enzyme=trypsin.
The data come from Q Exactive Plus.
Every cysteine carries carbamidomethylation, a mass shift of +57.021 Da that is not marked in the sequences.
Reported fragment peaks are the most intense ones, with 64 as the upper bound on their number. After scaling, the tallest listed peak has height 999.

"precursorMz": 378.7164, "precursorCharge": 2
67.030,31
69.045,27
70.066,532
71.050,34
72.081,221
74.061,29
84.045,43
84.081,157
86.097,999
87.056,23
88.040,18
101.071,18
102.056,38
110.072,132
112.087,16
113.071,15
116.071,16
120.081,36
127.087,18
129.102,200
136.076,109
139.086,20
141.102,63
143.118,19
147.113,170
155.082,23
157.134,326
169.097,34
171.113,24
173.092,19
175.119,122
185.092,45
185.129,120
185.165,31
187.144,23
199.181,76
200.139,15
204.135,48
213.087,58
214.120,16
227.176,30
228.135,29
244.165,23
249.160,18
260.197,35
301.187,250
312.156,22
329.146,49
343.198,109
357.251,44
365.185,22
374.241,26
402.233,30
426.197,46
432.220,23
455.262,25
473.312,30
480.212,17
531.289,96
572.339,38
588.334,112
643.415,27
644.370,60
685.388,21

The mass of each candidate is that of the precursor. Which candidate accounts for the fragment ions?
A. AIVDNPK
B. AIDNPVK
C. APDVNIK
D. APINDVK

The answer is C.

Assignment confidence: high
Peaks accounted for: 147.113 [y(1)], 260.197 [y(2)], 374.241 [y(3)], 473.312 [y(4)], 588.334 [y(5)], 685.388 [y(6)], 343.198 [y(6)(2+)], 169.097 [b(2)], 129.102 [y(1)-H2O], 365.185 [b(4)-H2O], 480.212 [b(5)-NH3], 141.102 [a(2)], 185.092 [internal PD-CO], 200.139 [internal NI-CO], 213.087 [internal PD], 214.120 [internal VN], 228.135 [internal NI], 312.156 [internal PDV], 329.146 [internal DVN], 426.197 [internal PDVN], 70.066 [imm P], 72.081 [imm V], 84.081 [imm K-NH3], 86.097 [imm L/I], 87.056 [imm N], 88.040 [imm D]